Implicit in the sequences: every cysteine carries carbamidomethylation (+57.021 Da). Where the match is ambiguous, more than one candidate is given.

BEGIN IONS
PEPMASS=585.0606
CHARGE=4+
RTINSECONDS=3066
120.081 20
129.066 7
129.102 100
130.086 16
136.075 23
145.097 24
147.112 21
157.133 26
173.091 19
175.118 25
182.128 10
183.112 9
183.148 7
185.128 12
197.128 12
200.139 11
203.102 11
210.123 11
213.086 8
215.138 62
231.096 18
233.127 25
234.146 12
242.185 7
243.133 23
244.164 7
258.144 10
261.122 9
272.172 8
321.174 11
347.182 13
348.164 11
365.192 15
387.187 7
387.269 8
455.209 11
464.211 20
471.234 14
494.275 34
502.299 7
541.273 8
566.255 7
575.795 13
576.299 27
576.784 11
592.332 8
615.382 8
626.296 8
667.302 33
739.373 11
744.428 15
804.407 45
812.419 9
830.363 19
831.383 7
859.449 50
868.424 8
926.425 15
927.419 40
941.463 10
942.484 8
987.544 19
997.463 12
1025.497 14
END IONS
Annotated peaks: 129.102 = y1-H2O, 130.086 = y1-NH3, 147.112 = y1, 215.138 = a2, 243.133 = b2, 258.144 = y2-H2O, 387.187 = y3-NH3, 455.209 = b4-H2O, 541.273 = y4, 812.419 = y13^2, 926.425 = y7, 1025.497 = y8
Call: IETELKEELVKVEQQHQEK (highly likely)
Modified residues: none
Chemical formula: C101H169N27O36
Explained intensity: 27%
Protein match: Chromosome-associated kinesin KIF4 (Kif4, P33174)
Protein positions: 913-931
Protein's organism: Mus musculus
Measured neutral mass: 2336.213 Da
Residues the ladder does not order: I1-E2, T3-K6, E7-K11, E13-Q15, H16-E18

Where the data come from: In terms of species, the sample is from Mus musculus. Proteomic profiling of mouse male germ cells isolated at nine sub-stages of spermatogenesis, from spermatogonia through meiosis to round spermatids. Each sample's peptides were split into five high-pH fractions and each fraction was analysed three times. Recorded for this sample: material: male germ cells; fraction: fraction 1. The digesting enzyme was trypsin. The measurements used Q Exactive HF as the mass spectrometer and HCD for fragmentation.